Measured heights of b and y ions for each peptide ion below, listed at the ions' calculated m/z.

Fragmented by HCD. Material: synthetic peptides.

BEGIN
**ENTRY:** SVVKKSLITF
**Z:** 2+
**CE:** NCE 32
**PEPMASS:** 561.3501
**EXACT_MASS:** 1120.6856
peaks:
166.0863; 40% "y(1)"
187.1077; 59% "b(2)"
267.1339; 100% "y(2)"
286.1761; 9% "b(3)"
380.2180; 2% "y(3)"
418.7657; 2% "y(7)²⁺"
428.2867; 4% "b(8)²⁺"
468.2999; 19% "y(8)²⁺"
478.8106; 8% "b(9)²⁺"
542.3661; 6% "b(5)"
629.3981; 7% "b(6)"
708.4291; 13% "y(6)"
742.4822; 19% "b(7)"
836.5240; 25% "y(7)"
855.5662; 40% "b(8)"
935.5924; 26% "y(8)"
956.6139; 6% "b(9)"
END

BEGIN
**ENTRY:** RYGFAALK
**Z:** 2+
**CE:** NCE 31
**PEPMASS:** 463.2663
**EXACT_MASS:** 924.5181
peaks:
147.1128; 52% "y(1)"
260.1969; 18% "y(2)"
298.1530; 4% "b(5)²⁺"
331.2340; 4% "y(3)"
333.6715; 2% "b(6)²⁺"
377.1932; 1% "b(3)"
402.2711; 1% "y(4)"
524.2616; 12% "b(4)"
595.2987; 34% "b(5)"
606.3610; 1% "y(6)"
666.3358; 100% "b(6)"
769.4243; 2% "y(7)"
779.4199; 38% "b(7)"
END

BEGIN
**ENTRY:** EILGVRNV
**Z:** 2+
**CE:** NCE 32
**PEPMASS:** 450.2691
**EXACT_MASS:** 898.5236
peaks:
118.0863; 3% "y(1)"
232.1292; 1% "y(2)"
243.1339; 13% "b(2)"
329.2057; 5% "y(6)²⁺"
388.2303; 19% "y(3)"
487.2987; 13% "y(4)"
544.3202; 100% "y(5)"
657.4042; 86% "y(6)"
770.4883; 1% "y(7)"
END

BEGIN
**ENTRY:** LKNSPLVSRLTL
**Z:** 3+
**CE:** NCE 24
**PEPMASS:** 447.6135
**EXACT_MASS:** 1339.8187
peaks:
132.1019; 14% "y(1)"
233.1496; 5% "y(2)"
242.1863; 3% "b(2)"
270.6606; 22% "b(5)²⁺"
295.1870; 1% "y(5)²⁺"
327.2027; 18% "b(6)²⁺"
344.7213; 14% "y(6)²⁺"
376.7369; 6% "b(7)²⁺"
443.2613; 8% "b(4)"
449.7896; 4% "y(8)²⁺"
498.3035; 5% "b(9)²⁺"
502.3347; 7% "y(4)"
540.3140; 17% "b(5)"
554.8455; 8% "b(10)²⁺"
589.3668; 100% "y(5)"
605.3693; 17% "b(11)²⁺"
614.3746; 10% "y(11)²⁺"
653.3981; 37% "b(6)"
688.4352; 83% "y(6)"
752.4665; 2% "b(7)"
801.5193; 6% "y(7)"
END

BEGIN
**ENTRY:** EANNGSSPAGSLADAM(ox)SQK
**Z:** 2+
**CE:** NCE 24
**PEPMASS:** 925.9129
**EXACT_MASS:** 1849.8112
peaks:
147.1128; 4% "y(1)"
201.0870; 1% "b(2)"
275.1714; 2% "y(2)"
315.1299; 2% "b(3)"
362.2034; 11% "y(3)"
429.1729; 5% "b(4)"
486.1943; 7% "b(5)"
509.2388; 7% "y(4)"
573.2263; 6% "b(6)"
580.2759; 11% "y(5)"
596.2874; 8% "y(12)²⁺"
639.8033; 4% "y(13)²⁺"
660.2584; 12% "b(7)"
683.3194; 2% "y(14)²⁺"
695.3029; 19% "y(6)"
711.8301; 3% "y(15)²⁺"
766.3400; 18% "y(7)"
768.8516; 10% "y(16)²⁺"
825.8730; 15% "y(17)²⁺"
828.3483; 6% "b(9)"
861.3916; 3% "y(18)²⁺"
879.4241; 12% "y(8)"
966.4561; 11% "y(9)"
972.4017; 1% "b(11)"
1023.4775; 32% "y(10)"
1085.4858; 3% "b(12)"
1094.5146; 5% "y(11)"
1156.5229; 3% "b(13)"
1191.5674; 100% "y(12)"
1271.5498; 3% "b(14)"
1278.5995; 32% "y(13)"
1342.5869; 1% "b(15)"
1365.6315; 9% "y(14)"
1422.6530; 13% "y(15)"
1489.6223; 2% "b(16)"
1536.6959; 3% "y(16)"
1704.7130; 1% "b(18)"
END

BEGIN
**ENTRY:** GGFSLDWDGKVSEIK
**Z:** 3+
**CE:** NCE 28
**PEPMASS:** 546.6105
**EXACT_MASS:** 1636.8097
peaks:
115.0502; 4% "b(2)"
147.1128; 9% "y(1)"
260.1969; 19% "y(2)"
262.1186; 7% "b(3)"
349.1506; 6% "b(4)"
380.7318; 7% "y(7)²⁺"
438.2453; 2% "y(8)²⁺"
476.2715; 6% "y(4)"
531.2849; 19% "y(9)²⁺"
575.3399; 6% "y(5)"
588.7984; 41% "y(10)²⁺"
645.3405; 46% "y(11)²⁺"
688.8564; 100% "y(12)²⁺"
760.4564; 9% "y(7)"
762.3907; 13% "y(13)²⁺"
875.4833; 10% "y(8)"
1061.5626; 5% "y(9)"
1176.5895; 6% "y(10)"
END